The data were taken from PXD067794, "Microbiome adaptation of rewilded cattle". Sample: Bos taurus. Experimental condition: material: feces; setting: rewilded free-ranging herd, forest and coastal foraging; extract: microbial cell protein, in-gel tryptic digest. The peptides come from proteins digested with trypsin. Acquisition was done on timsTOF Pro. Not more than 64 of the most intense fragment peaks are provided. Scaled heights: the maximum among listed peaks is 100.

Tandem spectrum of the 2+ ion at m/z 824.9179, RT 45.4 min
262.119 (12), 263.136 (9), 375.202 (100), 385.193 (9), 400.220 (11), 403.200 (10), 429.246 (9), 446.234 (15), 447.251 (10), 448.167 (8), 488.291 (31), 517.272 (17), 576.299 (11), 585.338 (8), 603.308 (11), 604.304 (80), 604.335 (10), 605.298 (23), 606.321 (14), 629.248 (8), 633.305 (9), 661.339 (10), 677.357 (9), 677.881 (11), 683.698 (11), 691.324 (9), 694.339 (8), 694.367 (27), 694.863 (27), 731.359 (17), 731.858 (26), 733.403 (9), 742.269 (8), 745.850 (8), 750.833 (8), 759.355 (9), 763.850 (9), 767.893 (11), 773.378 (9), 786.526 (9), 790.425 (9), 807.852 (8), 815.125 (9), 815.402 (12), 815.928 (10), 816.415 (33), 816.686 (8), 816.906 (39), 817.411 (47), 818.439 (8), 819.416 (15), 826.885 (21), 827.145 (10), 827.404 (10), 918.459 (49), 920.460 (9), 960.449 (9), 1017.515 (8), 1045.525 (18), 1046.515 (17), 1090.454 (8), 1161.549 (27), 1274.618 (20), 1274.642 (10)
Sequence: NFILDQTNVSAAAQ[Deamidated]R 0.65
Assigned peaks: b2 = 262.119 | b3 = 375.202 | y4 = 446.234 | b4 = 488.291 | y5 = 517.272 | b5 = 603.308 | y6 = 604.304 | y13 2+ = 694.367 | y13 2+ 13C = 694.863 | b6 = 731.359 | y14 2+ = 767.893 | b7-NH3 = 815.402 | p-NH3 2+ = 816.415 | y8 = 817.411 | y9 = 918.459 | b9 = 1045.525 | y10 = 1046.515 | y11 = 1161.549 | b12 = 1274.642